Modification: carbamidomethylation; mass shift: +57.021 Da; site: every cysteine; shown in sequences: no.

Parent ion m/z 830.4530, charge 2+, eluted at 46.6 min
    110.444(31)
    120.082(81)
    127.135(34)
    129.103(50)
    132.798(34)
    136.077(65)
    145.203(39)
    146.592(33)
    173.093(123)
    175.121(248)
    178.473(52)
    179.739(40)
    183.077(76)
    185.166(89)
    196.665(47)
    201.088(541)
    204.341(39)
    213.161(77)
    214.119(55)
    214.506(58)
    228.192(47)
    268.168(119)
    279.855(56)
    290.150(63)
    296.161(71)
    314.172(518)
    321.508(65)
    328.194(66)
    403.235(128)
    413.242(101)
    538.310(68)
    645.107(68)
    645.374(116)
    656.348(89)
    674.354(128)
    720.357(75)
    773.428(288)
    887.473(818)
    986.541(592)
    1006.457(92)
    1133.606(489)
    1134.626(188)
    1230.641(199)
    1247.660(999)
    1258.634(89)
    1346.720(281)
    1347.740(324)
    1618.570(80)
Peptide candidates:
#1 EAIVNFVNQ(+0.98)KLDRL: low, 50%
#2 EAIVNFVN(+0.98)QKLDRL: low, 40%
The doubt is over which residue is modified.
Precursor neutral mass: 1658.891 Da
Assignments (best match):
403.235	y3
1247.660	y10
1346.720	y11
201.088	b2
314.172	b3
413.242	b4
674.354	b6
773.428	b7
887.473	b8
1230.641	y10-NH3
183.077	b2-H2O
296.161	b3-H2O
656.348	b6-H2O
173.093	a2
185.166	int(IV-CO)
213.161	int(IV)
214.119	int(VN)
120.082	immonium F

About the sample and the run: This sample is of Homo sapiens origin. The spectra were recorded with HCD fragmentation.